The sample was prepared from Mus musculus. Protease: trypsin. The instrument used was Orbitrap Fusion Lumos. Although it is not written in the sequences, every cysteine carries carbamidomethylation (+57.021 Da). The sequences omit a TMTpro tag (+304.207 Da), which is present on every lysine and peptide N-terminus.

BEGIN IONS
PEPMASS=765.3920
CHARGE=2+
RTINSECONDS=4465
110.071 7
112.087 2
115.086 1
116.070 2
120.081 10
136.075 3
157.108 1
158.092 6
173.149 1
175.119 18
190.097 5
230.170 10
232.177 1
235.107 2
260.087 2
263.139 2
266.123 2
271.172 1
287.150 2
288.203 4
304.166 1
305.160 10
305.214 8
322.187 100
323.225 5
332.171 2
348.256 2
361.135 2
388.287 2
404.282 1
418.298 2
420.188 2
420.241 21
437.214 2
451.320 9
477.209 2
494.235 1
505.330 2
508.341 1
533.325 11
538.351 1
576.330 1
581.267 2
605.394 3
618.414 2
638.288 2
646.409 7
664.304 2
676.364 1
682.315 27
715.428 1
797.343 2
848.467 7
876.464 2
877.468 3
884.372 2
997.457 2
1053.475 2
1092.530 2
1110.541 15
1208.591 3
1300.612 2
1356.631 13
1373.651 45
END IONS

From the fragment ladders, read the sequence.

Precursor at m/z 765.3920 and 2+, hence neutral mass 1528.769 Da.

The y ladder begins at 19.018 (water plus a proton) and is read from the C-terminus:
y1 175.119: +156.101 = R
y2 322.187: +147.068 = F
y3 437.214: +115.027 = D
y4 494.235: +57.021 = G
y5 581.267: +87.032 = S
y6 682.315: +101.048 = T
y7 797.343: +115.028 = D
y8 884.372: +87.029 = S
y9 997.457: +113.085 = L/I
y10 1110.541: +113.084 = L/I
Gap from the last y ion to MH+: 419.24 = D with the terminal +304.21

b-ion ladder, read starting at the N-terminus, from a single proton (1.007):
b1 420.241: +419.234 = D with the terminal +304.21
b2 533.325: +113.084 = L/I
b3 646.409: +113.084 = L/I
b5 848.467: +202.058 = a gap consistent with A + M, or D + S
b? 1208.591: +360.124 = a gap of unknown composition
End of the b ladder to MH+ - H2O: 303.18 = a gap consistent with F + R

Match: DIISDTSGDFR, calculated mass 1528.769 Da. The masses do not tell L from I, so that choice is not read from the ladders.

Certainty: 99%
Marked peaks:
  175.12 y(1)+
  322.19 y(2)+
  437.21 y(3)+
  494.24 y(4)+
  581.27 y(5)+
  682.32 y(6)+
  797.34 y(7)+
  884.37 y(8)+
  997.46 y(9)+
  1110.54 y(10)+
  420.24 b(1)+
  533.33 b(2)+
  646.41 b(3)+
  848.47 b(5)+
  1208.59 b(9)+
  157.11 y(1)-H2O+
  158.09 y(1)-NH3+
  305.16 y(2)-NH3+
  420.19 y(3)-NH3+
  477.21 y(4)-NH3+
  664.30 y(6)-H2O+
  1092.53 y(10)-H2O+
  715.43 b(4)-H2O+
  505.33 a(2)+
  618.41 a(3)+
  260.09 int(SGD)
  361.14 int(DTSG)
  112.09 imm R-NH3
  120.08 imm F
  305.21 whole tag